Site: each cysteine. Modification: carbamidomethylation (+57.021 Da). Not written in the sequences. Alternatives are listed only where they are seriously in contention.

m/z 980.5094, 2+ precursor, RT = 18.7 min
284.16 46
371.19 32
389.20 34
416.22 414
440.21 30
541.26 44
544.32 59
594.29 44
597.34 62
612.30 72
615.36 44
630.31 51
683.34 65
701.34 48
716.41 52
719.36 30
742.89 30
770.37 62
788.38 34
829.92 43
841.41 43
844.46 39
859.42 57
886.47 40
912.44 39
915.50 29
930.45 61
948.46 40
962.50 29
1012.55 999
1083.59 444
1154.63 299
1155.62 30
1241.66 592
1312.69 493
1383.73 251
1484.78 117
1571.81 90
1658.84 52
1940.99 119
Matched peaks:
y4 416.22
y5 544.32
y6 615.36
y7 716.41
y8 844.46
y9 915.50
y10 1012.55
y11 1083.59
y12 1154.63
y13 1241.66
y14 1312.69
y15 1383.73
y16 1484.78
y16++ 742.89
y17 1571.81
y18 1658.84
y18++ 829.92
y19++ 886.47
b4 389.20
b8 719.36
b11 948.46
b3-H2O 284.16
b4-H2O 371.19
b7-H2O 630.31
b8-H2O 701.34
b9-H2O 788.38
b10-H2O 859.42
b11-H2O 930.45
int. PAQTAK 597.34
Top hit: TSLSSTAASAAPAQTAKPGSR
P(correct): 0.99
Calculated mass: 1959.0021 Da; Mass error: +1.1 ppm; Cleavages seen: 16 of 20; From protein: CN hydrolase domain-containing protein (SMACR_04139, A0A8S8ZP07); Order not shown by the fragments: T1-S2, P18-R21

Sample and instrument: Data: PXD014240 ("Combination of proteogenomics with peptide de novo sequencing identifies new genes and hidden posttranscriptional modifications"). The sample was obtained from Sordaria macrospora. Proteins were subjected to digestion with trypsin.